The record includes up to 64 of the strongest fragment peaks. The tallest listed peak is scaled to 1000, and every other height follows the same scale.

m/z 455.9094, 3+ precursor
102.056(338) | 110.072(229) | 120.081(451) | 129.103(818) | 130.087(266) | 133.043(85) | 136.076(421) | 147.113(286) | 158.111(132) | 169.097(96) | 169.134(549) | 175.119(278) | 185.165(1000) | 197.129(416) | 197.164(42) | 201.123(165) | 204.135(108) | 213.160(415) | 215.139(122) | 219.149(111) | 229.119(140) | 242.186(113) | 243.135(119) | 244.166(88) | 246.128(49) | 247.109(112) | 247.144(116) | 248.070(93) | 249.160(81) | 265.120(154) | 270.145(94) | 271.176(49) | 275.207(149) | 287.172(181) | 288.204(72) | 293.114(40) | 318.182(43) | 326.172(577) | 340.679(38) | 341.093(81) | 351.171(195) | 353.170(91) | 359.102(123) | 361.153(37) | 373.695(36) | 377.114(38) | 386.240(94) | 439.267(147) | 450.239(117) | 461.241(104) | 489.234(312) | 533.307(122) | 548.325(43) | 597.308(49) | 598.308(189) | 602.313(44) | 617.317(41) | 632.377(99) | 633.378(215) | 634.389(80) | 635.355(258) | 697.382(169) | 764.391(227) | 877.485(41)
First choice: PVEYLESC[+57.0215]LKK - 99%
PTMs: carbamidomethylation on C8
Formula: C61H100N14O19S
Calculated monoisotopic mass: 1364.7010 Da
Precursor mass error: +3.9 ppm
Cleavages seen: 8 of 10
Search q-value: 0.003
Source protein: Nucleoside-diphosphate kinase (AK5, A0ABI7Y9A9)
Location: 34-44
Species: Felis catus
Order not shown by the fragments: P1-V2, C8-L9
Assigned peaks: 102.056 -> immonium E | 129.103 -> y1-H2O | 130.087 -> y1-NH3 | 133.043 -> immonium C(cam) | 136.076 -> immonium Y | 147.113 -> y1 | 169.134 -> a2 | 197.129 -> b2 | 275.207 -> y2 | 318.182 -> y5++ | 326.172 -> b3 | 359.102 -> int. ESC[+57.0215]-H2O | 361.153 -> int. SC[+57.0215]L | 373.695 -> y6-H2O++ | 377.114 -> int. ESC[+57.0215] | 461.241 -> a4 | 489.234 -> b4 | 548.325 -> y4 | 602.313 -> b5 | 635.355 -> y5 | 764.391 -> y6 | 877.485 -> y7

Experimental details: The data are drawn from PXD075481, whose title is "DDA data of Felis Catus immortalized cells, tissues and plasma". Taxonomy: Felis catus. The sample: material: brain tissue; health: healthy. The digesting enzyme was trypsin. Spectra were acquired by HCD fragmentation; the instrument was Q Exactive HF.